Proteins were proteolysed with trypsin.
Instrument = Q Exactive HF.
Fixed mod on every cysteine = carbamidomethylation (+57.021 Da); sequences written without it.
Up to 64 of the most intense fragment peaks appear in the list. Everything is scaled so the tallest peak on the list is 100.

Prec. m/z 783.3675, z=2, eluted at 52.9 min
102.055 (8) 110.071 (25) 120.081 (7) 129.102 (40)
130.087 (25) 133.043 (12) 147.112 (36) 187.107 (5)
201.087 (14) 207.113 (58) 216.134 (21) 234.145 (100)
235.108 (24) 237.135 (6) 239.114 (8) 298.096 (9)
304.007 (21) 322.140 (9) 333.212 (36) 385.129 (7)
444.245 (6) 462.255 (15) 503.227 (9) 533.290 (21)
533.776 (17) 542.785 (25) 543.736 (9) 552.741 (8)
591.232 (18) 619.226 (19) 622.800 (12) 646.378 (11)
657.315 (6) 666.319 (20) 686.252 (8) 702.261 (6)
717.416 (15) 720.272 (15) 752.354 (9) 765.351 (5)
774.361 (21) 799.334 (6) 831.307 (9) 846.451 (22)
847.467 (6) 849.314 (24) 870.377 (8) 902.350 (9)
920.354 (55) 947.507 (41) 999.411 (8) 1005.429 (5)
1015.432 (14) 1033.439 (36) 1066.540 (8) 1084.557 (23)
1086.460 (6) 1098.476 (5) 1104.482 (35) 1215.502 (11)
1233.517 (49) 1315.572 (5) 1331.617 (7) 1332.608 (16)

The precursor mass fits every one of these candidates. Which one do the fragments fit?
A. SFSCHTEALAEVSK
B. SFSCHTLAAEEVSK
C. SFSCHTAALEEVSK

(A)

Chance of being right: 99%
Marked peaks: immonium E (102.055), immonium H (110.071), immonium F (120.081), y1-H2O (129.102), y1-NH3 (130.087), immonium C(cam) (133.043), y1 (147.112), int(VS) (187.107), int(EA) (201.087), a2 (207.113), y2-H2O (216.134), y2 (234.145), b2 (235.108), int(HT) (239.114), int(CH) (298.096), b3 (322.140), y3 (333.212), int(SCH) (385.129), y4-H2O (444.245), y4 (462.255), y5 (533.290), y10-H2O^2 (533.776), y10^2 (542.785), b10-H2O^2 (543.736), b10^2 (552.741), a5 (591.232), b5 (619.226), y11^2 (622.800), y6 (646.378), y12-H2O^2 (657.315), y12^2 (666.319), b6-H2O (702.261), y7 (717.416), b6 (720.272), p-H2O^2 (774.361), b7-H2O (831.307), y8 (846.451), b7 (849.314), b8-H2O (902.350), b8 (920.354), y9 (947.507), b9-H2O (1015.432), b9 (1033.439), y10-H2O (1066.540), y10 (1084.557), b10-H2O (1086.460), b10 (1104.482), b11-H2O (1215.502), b11 (1233.517), y12 (1331.617), b12 (1332.608)